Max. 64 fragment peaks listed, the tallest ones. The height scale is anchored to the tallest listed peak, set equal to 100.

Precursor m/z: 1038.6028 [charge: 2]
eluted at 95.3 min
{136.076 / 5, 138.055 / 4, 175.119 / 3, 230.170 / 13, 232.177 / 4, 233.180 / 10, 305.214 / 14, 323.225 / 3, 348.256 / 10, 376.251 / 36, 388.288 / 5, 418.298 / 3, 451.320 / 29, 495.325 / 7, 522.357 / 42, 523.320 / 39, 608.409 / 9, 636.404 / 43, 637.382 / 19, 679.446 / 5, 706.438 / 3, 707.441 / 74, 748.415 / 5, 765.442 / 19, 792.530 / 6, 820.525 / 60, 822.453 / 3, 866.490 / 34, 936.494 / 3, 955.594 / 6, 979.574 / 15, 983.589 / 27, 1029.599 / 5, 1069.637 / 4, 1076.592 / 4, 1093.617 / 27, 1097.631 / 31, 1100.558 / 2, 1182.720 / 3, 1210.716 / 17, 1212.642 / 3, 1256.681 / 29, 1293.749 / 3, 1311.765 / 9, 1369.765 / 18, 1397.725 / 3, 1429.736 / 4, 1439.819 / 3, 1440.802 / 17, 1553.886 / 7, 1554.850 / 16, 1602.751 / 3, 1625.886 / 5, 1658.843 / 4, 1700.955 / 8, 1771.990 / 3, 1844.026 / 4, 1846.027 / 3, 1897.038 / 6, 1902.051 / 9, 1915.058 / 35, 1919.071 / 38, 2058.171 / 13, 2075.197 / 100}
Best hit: (tmtpro)-AFLALYNLTQDAK(tmtpro), 99%
PTMs: a TMTpro tag on the N-terminus and a TMTpro tag on K13 | Calculated monoisotopic mass: 2075.1912 Da | Precursor mass error: -0.1 ppm | Share of listed intensity explained: 72% | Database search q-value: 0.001
Labelled peaks:
m/z 136.076: Imm-Y
m/z 305.214: cleaved tag
m/z 348.256: a1
m/z 376.251: b1
m/z 451.320: y1
m/z 495.325: a2
m/z 522.357: y2
m/z 523.320: b2
m/z 608.409: a3
m/z 636.404: b3
m/z 637.382: y3
m/z 679.446: a4
m/z 707.441: b4
m/z 748.415: y4-NH3
m/z 765.442: y4
m/z 792.530: a5
m/z 820.525: b5
m/z 866.490: y5
m/z 955.594: a6
m/z 979.574: y6
m/z 983.589: b6
m/z 1029.599: p-H2O^2+
m/z 1069.637: a7
m/z 1076.592: y7-NH3
m/z 1093.617: y7
m/z 1097.631: b7
m/z 1182.720: a8
m/z 1210.716: b8
m/z 1256.681: y8
m/z 1293.749: b9-H2O
m/z 1311.765: b9
m/z 1369.765: y9
m/z 1439.819: b10
m/z 1440.802: y10
m/z 1553.886: y11
m/z 1554.850: b11
m/z 1625.886: b12
m/z 1700.955: y12

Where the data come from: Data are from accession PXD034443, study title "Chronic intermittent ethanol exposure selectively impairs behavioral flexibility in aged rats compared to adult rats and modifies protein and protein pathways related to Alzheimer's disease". organism=Rattus norvegicus. Experimental condition: material: hippocampus; time: aged (70 weeks old at start); tmt mix: ethanol gavage and water gavage rats; fraction: 23. The proteins underwent trypsin digestion. Data acquired on Q Exactive HF.